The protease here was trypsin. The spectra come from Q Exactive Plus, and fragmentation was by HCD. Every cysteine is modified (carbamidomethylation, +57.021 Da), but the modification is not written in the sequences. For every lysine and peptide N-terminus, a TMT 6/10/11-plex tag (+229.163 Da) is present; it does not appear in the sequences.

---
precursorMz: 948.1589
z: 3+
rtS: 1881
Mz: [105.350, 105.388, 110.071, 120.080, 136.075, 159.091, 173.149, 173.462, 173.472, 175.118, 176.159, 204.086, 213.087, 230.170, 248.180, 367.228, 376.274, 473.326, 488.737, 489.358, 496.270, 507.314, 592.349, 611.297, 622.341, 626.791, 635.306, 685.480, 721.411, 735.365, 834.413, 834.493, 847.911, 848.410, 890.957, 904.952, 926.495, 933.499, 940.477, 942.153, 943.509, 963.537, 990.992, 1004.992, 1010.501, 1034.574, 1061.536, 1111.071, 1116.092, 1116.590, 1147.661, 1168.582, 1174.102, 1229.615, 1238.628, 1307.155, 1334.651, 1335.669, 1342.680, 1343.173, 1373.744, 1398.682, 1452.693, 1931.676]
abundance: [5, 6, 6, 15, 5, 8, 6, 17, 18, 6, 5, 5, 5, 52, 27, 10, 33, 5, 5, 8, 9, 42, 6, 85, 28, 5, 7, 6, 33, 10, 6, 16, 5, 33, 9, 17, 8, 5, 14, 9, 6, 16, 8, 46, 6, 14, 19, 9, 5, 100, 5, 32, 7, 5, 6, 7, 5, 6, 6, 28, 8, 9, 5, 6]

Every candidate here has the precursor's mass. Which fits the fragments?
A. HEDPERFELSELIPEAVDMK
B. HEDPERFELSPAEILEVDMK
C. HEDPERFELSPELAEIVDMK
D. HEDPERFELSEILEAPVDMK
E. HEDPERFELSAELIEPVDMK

Candidate C.

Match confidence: 99%
Interpreted peaks:
376.27,y1+
507.31,y2+
622.34,y3+
721.41,y4+
834.49,y5+
963.54,y6+
1034.57,y7+
1147.66,y8+
1373.74,y10+
1116.59,y17++
1174.10,y18++
1238.63,y19++
367.23,b1+
496.27,b2+
611.30,b3+
635.31,b8++
735.37,b10++
848.41,b12++
904.95,b13++
940.48,b14++
1004.99,b15++
1061.54,b16++
1111.07,b17++
1168.58,b18++
1229.62,y19-H2O++
488.74,b6-NH3++
626.79,b8-NH3++
1452.69,b10-NH3+
942.15,precursor-H2O+++
213.09,int. DP
110.07,imm. H
120.08,imm. F
230.17,tag ion